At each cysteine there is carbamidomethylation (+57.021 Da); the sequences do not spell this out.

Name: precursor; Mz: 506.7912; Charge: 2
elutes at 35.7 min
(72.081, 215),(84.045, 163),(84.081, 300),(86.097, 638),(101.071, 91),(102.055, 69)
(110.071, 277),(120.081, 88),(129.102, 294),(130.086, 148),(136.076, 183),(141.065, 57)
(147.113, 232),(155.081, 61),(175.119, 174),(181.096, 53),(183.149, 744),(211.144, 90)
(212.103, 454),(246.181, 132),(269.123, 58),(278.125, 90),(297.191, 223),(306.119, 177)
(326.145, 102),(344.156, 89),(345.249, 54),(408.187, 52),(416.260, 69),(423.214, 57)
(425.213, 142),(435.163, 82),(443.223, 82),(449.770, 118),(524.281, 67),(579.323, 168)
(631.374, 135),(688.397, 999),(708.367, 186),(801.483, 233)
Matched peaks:
- y(1), 147.113
- y(2), 246.181
- y(3), 345.249
- y(6), 631.374
- y(7), 688.397
- y(8), 801.483
- y(9)^2+, 449.770
- b(3), 212.103
- y(1)-H2O, 129.102
- y(1)-NH3, 130.086
- int. GP, 155.081
- int. PI-CO, 183.149
- int. PI, 211.144
- int. GGQT, 344.156
- V immonium, 72.081
- Q-NH3 immonium, 84.045
- K-NH3 immonium, 84.081
- L/I immonium, 86.097
- Q immonium, 101.071
Top hit: GGPIGGQTVVK, very strong
Molecular formula: C44H77N13O14
Explained intensity: 68%
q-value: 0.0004
From protein: SURF1-like protein (MEDL_15462, A0A8S3QVN2)
Position in protein: 229-239
Order taken from the database: G6-T8

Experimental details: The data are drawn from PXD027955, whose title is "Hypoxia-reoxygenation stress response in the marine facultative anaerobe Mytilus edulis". organism=Mytilus edulis. Sample details: material: digestive gland mitochondria; extract: phosphoprotein enrichment; treatment: hypoxia-reoxygenation (10 min anoxia, 15 min reoxygenation). The protease here was trypsin. The peptides were measured on Q Exactive.